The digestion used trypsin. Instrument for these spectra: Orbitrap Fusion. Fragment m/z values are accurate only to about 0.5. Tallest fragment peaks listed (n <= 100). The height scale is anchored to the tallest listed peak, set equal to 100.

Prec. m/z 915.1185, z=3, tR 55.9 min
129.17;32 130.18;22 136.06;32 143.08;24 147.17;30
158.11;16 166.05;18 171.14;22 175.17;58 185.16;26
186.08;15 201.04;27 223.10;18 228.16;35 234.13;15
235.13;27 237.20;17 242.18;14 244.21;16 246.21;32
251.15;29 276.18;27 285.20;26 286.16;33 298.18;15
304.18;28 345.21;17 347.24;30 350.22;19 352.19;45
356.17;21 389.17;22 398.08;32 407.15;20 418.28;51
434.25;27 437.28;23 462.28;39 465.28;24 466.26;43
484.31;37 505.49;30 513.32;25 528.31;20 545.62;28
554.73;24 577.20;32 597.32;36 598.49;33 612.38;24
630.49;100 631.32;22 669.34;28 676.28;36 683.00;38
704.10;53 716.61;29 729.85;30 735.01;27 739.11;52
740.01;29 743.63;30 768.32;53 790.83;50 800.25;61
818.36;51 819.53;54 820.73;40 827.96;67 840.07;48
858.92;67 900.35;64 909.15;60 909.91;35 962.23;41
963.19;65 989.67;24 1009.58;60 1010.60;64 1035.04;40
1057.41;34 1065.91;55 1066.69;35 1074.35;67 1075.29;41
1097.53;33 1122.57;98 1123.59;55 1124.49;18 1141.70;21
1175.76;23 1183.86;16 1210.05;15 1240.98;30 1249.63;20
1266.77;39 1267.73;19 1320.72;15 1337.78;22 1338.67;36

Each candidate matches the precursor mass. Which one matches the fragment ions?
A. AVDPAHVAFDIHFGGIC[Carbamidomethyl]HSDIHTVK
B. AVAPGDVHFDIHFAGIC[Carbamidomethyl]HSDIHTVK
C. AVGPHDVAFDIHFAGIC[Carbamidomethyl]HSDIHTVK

Answer: C
Totals of matched b and y ions: 15 for A, 20 for B and 25 for C.

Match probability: 99%
Labelled peaks:
mz,ion
129.17,y1-H2O
143.08,a2
147.17,y1
171.14,b2
228.16,b3
246.21,y2
347.24,y3
434.25,a5
462.28,b5
484.31,y4
505.49,b10^2+
577.20,b6
597.32,y5
630.49,b12^2+
669.34,y12^2+
676.28,b7
704.10,b13^2+
716.61,b20^3+
768.32,b15^2+
909.15,p-H2O^3+
1009.58,b10
1074.35,b20^2+
1122.57,b11
1123.59,b11 isotope
1141.70,y20^2+
1210.05,y21^2+
1266.77,y11
1267.73,y11 isotope
1337.78,y12